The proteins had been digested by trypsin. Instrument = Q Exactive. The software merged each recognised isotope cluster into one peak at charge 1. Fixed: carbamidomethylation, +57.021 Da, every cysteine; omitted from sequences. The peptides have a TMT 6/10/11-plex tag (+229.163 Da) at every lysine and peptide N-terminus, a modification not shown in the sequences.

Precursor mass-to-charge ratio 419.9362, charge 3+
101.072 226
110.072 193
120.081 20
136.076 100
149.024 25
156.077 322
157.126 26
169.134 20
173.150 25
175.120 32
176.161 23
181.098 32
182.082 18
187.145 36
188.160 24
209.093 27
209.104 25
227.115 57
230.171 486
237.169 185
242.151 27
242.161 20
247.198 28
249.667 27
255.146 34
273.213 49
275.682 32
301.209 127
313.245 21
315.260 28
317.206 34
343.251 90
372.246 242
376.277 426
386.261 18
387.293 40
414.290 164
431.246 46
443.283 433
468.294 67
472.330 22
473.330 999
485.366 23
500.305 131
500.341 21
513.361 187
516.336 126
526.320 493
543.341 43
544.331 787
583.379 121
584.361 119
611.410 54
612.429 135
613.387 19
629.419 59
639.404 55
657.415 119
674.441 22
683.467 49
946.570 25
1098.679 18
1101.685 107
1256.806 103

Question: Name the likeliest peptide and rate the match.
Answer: AAATLQPK
Confidence: secure, 99%
Competing matches: -

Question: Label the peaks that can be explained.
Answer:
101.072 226 imm(Q)
110.072 193 ?
120.081 20 ?
136.076 100 ?
149.024 25 ?
156.077 322 ?
157.126 26 ?
169.134 20 ?
173.150 25 ?
175.120 32 ?
176.161 23 ?
181.098 32 ?
182.082 18 ?
187.145 36 ?
188.160 24 ?
209.093 27 ?
209.104 25 ?
227.115 57 ?
230.171 486 cleaved tag
237.169 185 y2++
242.151 27 LQ internal
242.161 20 ?
247.198 28 ?
249.667 27 ?
255.146 34 ?
273.213 49 a1+
275.682 32 ?
301.209 127 b1+
313.245 21 ?
315.260 28 ?
317.206 34 ?
343.251 90 ?
372.246 242 b2+
376.277 426 y1+
386.261 18 ?
387.293 40 ?
414.290 164 ?
431.246 46 ?
443.283 433 b3+
468.294 67 ?
472.330 22 ?
473.330 999 y2+
485.366 23 ?
500.305 131 ?
500.341 21 ?
513.361 187 ?
516.336 126 a4+
526.320 493 b4-H2O+
543.341 43 ?
544.331 787 b4+
583.379 121 y3-H2O+
584.361 119 y3-NH3+
611.410 54 ?
612.429 135 ?
613.387 19 ?
629.419 59 a5+
639.404 55 b5-H2O+
657.415 119 b5+
674.441 22 ?
683.467 49 ?
946.570 25 ?
1098.679 18 ?
1101.685 107 ?
1256.806 103 ?

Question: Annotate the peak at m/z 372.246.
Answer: The signal at m/z 372.246 corresponds to b2+, namely the first 2 residues (AA), charge 1+.